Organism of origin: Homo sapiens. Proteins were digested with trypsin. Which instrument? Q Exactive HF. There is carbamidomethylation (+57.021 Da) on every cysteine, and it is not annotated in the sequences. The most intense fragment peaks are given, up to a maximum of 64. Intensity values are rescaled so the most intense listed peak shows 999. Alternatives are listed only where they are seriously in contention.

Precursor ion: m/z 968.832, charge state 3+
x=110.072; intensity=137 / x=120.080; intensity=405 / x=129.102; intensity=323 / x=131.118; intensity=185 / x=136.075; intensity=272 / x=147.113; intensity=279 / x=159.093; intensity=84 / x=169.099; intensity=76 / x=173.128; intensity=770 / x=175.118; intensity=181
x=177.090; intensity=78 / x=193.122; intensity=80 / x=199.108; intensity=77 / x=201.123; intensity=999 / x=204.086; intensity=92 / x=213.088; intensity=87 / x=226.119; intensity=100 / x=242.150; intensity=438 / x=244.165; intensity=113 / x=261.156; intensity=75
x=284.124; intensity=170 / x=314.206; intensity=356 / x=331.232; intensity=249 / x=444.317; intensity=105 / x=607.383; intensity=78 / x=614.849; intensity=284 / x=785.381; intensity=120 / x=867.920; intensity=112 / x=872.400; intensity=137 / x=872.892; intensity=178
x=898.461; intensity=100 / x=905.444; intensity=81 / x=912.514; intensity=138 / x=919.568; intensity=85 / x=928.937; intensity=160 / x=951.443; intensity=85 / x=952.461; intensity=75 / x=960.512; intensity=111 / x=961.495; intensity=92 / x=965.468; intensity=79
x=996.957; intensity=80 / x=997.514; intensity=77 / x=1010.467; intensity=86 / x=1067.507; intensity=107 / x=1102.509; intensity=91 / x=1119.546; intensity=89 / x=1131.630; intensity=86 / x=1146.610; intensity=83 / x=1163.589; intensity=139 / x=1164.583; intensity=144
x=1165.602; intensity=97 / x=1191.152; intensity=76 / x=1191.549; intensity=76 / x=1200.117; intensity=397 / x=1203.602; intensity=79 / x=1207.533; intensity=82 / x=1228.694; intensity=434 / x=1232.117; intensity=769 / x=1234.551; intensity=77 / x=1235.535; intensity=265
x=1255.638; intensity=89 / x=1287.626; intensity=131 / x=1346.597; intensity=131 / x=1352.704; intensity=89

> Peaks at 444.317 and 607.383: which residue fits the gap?
Gap 163.066: tyrosine (Y), residue mass 163.063.

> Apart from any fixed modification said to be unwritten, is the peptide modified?
Yes, it bears oxidation on M12.

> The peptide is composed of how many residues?
It contains 25 residues.

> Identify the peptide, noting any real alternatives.
SLLQPQEDDRVM[Oxidation]FTPPDQALYLAIK [confident]

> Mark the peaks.
147.113 = y1, 331.232 = y3, 444.317 = y4, 607.383 = y5, 919.568 = y8, 1131.630 = y10, 1228.694 = y11, 614.849 = y11++, 997.514 = y17++, 1119.546 = y19++, 1232.117 = y21++, 1352.704 = y23++, 201.123 = b2, 314.206 = b3, 1287.626 = b22++, 129.102 = y1-H2O, 1200.117 = y21-CH4SO++, 173.128 = a2, 199.108 = int(TP), 213.088 = int(PD), 226.119 = int(QP), 242.150 = int(LQ), 120.080 = F immonium, 136.075 = Y immonium

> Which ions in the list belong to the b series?
b2, b3 and b22.

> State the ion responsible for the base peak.
Ion b2 is the peak at m/z 201.123: the first 2 residues (SL), charge 1+.

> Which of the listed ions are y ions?
y1, y3, y4, y5, y8, y10, y11, y17, y19, y21 and y23.